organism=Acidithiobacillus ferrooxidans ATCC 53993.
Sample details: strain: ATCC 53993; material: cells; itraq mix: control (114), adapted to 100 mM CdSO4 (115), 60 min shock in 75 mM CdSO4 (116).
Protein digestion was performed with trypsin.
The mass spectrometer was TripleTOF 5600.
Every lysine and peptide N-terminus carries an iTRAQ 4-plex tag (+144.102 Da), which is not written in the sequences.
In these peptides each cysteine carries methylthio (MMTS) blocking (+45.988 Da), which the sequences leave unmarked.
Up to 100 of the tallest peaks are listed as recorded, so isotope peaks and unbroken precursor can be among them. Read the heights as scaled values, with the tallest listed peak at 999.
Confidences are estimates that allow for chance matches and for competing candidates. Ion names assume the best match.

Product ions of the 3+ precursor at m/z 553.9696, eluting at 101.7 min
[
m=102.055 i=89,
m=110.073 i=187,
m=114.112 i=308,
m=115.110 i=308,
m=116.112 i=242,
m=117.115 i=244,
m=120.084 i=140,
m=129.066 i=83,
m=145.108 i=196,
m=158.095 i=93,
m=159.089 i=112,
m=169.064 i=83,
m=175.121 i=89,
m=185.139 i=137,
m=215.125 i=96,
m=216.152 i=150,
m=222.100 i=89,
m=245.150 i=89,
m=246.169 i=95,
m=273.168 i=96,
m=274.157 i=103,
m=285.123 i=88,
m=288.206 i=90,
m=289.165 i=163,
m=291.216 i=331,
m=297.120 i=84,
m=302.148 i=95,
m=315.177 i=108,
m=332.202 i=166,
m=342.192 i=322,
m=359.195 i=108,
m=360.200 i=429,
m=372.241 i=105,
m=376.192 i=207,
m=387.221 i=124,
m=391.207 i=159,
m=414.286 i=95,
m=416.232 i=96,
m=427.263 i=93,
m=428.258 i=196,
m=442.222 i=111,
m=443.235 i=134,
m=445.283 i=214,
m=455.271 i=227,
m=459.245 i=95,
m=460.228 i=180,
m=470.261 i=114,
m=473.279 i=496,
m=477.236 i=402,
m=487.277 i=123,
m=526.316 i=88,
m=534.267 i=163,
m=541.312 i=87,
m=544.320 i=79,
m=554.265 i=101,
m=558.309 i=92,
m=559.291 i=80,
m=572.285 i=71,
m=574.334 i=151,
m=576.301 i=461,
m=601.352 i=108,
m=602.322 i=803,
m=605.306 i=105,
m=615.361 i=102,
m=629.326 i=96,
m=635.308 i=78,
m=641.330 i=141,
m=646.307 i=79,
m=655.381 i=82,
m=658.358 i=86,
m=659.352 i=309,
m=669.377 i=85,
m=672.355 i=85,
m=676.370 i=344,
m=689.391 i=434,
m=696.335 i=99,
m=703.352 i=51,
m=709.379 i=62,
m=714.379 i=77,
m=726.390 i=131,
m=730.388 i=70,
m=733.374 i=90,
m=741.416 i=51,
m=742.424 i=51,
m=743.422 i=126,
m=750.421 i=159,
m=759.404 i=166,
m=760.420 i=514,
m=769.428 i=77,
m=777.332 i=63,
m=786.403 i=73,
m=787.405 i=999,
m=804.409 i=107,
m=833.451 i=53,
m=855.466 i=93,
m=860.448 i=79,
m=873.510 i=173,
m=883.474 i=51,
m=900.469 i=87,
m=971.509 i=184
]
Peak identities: 175.121 is y1, 376.192 is y4, 477.236 is y5, 576.301 is y6, 689.391 is y7, 760.420 is y8, 873.510 is y9, 273.168 is b2, 360.200 is b3, 473.279 is b4, 602.322 is b5, 659.352 is b6, 787.405 is b7, 900.469 is b8, 971.509 is b9, 158.095 is y1-NH3, 302.148 is y3-NH3, 558.309 is y6-H2O, 559.291 is y6-NH3, 672.355 is y7-NH3, 742.424 is y8-H2O, 428.258 is y9-H2O++, 714.379 is y15-NH3++, 342.192 is b3-H2O, 455.271 is b4-H2O, 641.330 is b6-H2O, 883.474 is b8-NH3, 332.202 is a3, 445.283 is a4, 759.404 is a7, 102.055 is imm. E, 145.108 is intact tag, 114.112 is reporter ion, 115.110 is reporter ion, 116.112 is reporter ion, 117.115 is reporter ion
Top candidate: AGSLEGQLALVTGGSR
Reliability: 99%
Not ruled out: none found
Molecular formula: C67[13C]3H122N21[15N]O24
Calculated mass: 1658.9073 Da
Precursor error: -12.3 ppm
Bonds covered: 12 of 15
Measured neutral mass: 1658.887 Da
Order taken from the database: A1-G2, G13-S15